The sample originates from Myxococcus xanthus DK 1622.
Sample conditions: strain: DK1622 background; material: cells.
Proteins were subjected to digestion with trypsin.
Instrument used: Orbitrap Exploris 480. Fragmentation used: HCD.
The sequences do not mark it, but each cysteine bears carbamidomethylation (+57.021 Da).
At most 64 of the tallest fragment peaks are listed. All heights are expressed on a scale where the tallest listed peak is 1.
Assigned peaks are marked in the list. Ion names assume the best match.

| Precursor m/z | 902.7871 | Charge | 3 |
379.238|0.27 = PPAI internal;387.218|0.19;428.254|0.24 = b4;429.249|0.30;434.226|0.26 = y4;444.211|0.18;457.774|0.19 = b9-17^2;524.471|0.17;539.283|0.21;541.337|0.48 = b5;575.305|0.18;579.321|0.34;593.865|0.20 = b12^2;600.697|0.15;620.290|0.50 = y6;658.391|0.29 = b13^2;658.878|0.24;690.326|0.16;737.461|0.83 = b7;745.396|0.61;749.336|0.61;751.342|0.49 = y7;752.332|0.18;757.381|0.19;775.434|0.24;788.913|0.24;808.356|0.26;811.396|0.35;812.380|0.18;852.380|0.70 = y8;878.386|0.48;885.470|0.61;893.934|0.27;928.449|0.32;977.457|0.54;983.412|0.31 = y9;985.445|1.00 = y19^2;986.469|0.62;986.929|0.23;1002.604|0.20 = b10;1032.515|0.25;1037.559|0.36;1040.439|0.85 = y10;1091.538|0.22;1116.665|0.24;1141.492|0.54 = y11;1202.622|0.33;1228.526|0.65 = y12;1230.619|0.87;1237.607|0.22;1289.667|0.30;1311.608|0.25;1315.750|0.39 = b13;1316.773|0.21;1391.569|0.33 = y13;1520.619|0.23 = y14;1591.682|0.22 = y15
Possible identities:
- AKDLLPVPPAIAEYSTGMTMGESAEK | 99%
Mods: none
Calculated monoisotopic mass: 2705.3292 Da
Intensity explained: 45%
Source protein: Fatty oxidation complex, beta subunit (MXAN_5372, Q1D1F1)
Location: 162-187
Measured neutral mass: 2705.339 Da
Order taken from the database: A1-L4, P6-V7, P8-A10, G21-E22, S23-K26